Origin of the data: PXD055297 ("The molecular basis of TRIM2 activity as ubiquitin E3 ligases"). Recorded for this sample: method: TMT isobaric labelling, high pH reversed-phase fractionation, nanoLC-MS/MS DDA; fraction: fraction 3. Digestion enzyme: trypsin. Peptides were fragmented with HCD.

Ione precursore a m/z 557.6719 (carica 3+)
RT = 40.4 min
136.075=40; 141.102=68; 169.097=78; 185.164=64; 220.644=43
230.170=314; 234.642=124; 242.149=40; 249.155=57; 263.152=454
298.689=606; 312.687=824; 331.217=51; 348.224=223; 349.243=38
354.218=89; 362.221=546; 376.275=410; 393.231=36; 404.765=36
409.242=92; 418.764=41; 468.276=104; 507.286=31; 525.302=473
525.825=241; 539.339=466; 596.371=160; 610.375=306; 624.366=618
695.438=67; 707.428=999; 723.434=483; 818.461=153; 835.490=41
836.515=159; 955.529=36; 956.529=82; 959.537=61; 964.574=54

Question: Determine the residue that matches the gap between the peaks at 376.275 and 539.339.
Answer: Subtraction gives 163.064, which matches the residue mass of tyrosine (Y) (163.063).

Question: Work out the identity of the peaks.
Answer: y1 (376.28) | y2 (539.34) | y3 (610.38) | y4 (707.43) | y4 2+ (354.22) | y5 (835.49) | b1 (331.22) | b2 (468.28) | b2 2+ (234.64) | b3 (525.30) | b3 2+ (263.15) | b4 (624.37) | b4 2+ (312.69) | b5 (723.43) | b5 2+ (362.22) | b6 (836.52) | b6 2+ (418.76) | b7 (964.57) | y5-NH3 (818.46) | b3-H2O (507.29) | a4 (596.37) | a5 (695.44) | int. PA-CO (141.10) | int. PA (169.10) | int. IQ (242.15) | imm(Y) (136.08) | whole tag (230.17)

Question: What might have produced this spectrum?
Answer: [+229.1629]-THGVVIQPAYK[+229.1629] (0.99)